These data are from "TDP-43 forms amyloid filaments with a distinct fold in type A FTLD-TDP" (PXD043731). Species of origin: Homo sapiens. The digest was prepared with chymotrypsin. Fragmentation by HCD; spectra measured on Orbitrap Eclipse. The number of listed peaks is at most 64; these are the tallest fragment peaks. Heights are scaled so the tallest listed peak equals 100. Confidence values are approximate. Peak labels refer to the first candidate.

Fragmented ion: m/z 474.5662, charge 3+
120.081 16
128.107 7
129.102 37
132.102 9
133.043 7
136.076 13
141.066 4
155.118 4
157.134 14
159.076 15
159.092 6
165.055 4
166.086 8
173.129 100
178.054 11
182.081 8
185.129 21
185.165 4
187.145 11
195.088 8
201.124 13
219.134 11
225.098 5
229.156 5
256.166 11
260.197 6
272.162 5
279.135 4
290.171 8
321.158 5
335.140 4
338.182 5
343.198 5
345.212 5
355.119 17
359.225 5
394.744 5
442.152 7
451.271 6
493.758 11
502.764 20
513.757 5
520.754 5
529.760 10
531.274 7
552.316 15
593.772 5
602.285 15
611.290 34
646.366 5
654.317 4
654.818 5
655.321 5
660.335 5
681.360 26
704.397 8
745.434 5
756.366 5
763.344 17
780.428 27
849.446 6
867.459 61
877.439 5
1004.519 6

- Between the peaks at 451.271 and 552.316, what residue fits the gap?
  The residue mass of threonine (T) is 101.048, which matches the gap of 101.045.

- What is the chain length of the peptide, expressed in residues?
  Length: 12 residues.

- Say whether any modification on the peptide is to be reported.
  Yes, record carbamidomethylation on C3.

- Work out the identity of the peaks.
  * 182.081 = y1 +Y
* 338.182 = y2 +R
* 451.271 = y3 +I
* 552.316 = y4 +T
* 681.360 = y5 +E
* 780.428 = y6 +V
* 867.459 = y7 +S
* 1004.519 = y8 +H
* 502.764 = y8^2
* 531.274 = y9^2 +G
* 611.290 = y10^2 +C(+57.02)
* 201.124 = b2 +SI
* 321.158 = y2-NH3
* 849.446 = y7-H2O
* 493.758 = y8-H2O^2
* 602.285 = y10-H2O^2
* 173.129 = a2
* 195.088 = internal GH
* 225.098 = internal HS
* 355.119 = internal C(+57.02)GH
* 442.152 = internal C(+57.02)GHS
* 133.043 = imm C(cam)
* 136.076 = imm Y

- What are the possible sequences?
  SIC(+57.02)GHSVETIRY - firm, 99%

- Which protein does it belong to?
  E3 ubiquitin-protein ligase UBR2 (UBR2, Q8IWV8), residues 590 to 601.

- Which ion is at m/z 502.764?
  The annotation at m/z 502.764 is y8^2, which stands for the last 8 residues (HSVETIRY), charge 2+.